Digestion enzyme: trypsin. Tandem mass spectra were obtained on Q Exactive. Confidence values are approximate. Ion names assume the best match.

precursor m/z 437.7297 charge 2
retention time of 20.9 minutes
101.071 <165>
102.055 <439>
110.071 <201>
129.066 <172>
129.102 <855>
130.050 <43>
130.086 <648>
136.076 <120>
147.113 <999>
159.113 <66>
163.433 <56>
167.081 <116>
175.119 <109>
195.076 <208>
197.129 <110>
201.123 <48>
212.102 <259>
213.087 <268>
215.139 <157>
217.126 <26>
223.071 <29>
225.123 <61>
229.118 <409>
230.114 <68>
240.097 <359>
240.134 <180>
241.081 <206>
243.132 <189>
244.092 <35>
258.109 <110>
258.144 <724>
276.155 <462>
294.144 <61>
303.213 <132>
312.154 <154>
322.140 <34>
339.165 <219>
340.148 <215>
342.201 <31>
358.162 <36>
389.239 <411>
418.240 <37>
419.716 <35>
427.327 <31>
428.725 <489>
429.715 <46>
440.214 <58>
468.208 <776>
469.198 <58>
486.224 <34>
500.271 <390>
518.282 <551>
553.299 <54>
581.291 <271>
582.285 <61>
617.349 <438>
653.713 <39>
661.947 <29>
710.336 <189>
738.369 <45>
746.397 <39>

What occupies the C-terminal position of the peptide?
K, lysine.

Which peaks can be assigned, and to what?
mz,ion
147.11,y1
276.16,y2
389.24,y3
518.28,y4
617.35,y5
746.40,y6
258.11,b2
486.22,b4
129.10,y1-H2O
130.09,y1-NH3
258.14,y2-H2O
500.27,y4-H2O
240.10,b2-H2O
241.08,b2-NH3
339.17,b3-H2O
340.15,b3-NH3
468.21,b4-H2O
469.20,b4-NH3
581.29,b5-H2O
710.34,b6-H2O
101.07,a1
230.11,a2
428.73,parent-H2O++
201.12,int EV-CO
215.14,int EI-CO
225.12,int EI-H2O
229.12,int EV
243.13,int EI
342.20,int VEI
358.16,int EVE
102.06,E immonium

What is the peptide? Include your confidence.
QEVEIEK
Estimated probability: 99%

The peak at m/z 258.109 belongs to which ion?
The ion observed at m/z 258.109 is b2. It represents the first 2 residues (QE), charge 1+.

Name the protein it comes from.
Haptoglobin (HP, Q8SPS7), residues 170 to 176; the same sequence is also encoded elsewhere (other genes: 5).

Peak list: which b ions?
b2 and b4.